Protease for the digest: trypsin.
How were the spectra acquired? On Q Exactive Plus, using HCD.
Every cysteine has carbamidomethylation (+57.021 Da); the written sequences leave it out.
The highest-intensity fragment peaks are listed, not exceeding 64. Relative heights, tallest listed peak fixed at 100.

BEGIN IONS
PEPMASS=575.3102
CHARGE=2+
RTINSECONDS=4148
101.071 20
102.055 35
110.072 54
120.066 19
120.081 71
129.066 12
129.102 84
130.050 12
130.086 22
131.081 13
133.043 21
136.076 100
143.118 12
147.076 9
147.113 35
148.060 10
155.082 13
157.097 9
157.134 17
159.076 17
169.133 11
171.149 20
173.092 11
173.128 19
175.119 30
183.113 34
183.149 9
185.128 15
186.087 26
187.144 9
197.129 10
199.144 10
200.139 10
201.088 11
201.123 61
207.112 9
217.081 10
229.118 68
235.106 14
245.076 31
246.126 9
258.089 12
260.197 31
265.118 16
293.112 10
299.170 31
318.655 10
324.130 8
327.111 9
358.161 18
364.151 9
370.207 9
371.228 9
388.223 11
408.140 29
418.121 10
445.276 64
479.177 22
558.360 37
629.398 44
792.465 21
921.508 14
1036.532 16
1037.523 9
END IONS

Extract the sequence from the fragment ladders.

With m/z 575.3102 and charge 2+, the precursor has a neutral mass of 1148.606 Da.

y ladder (C-terminus first), start = water + proton (19.018):
y1 147.113: +128.095 = K
y2 260.197: +113.084 = L/I
y4 445.276: +185.079 = a gap that fits A + N, or G + Q (order open)
y5 558.360: +113.084 = L/I
y6 629.398: +71.038 = A
y7 792.465: +163.067 = Y
y8 921.508: +129.043 = E
y9 1036.532: +115.024 = D
Final y -> MH+: 113.08 = L/I

b series, N-terminal residue first, counted from a proton (1.007):
b2 229.118: +228.111 = a gap that fits D + L/I, or E + V, or M + P (order open)
b3 358.161: +129.043 = E

Partial sequence: LDEYAL<gap 185.079>LK. Read L as L or I.

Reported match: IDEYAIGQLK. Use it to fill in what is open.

185.079: GQ, 185.080 by calculation
The whole peptide comes to 1148.608 Da, against 1148.606 measured.

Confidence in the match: 99%
Annotation: 136.08 is Y immonium; 129.10 is y1-H2O; 229.12 is b2; 445.28 is y4; 201.12 is a2; 629.40 is y6; 558.36 is y5; 147.11 is y1; 102.06 is E immonium; 260.20 is y2; 299.17 is int IGQ; 408.14 is int DEY; 130.09 is y1-NH3; 479.18 is int DEYA; 792.47 is y7; 101.07 is Q immonium; 358.16 is b3; 1036.53 is y9; 921.51 is y8; 388.22 is y7-NH3(2+); 370.21 is int AIGQ; 371.23 is y3-NH3; 364.15 is int EYA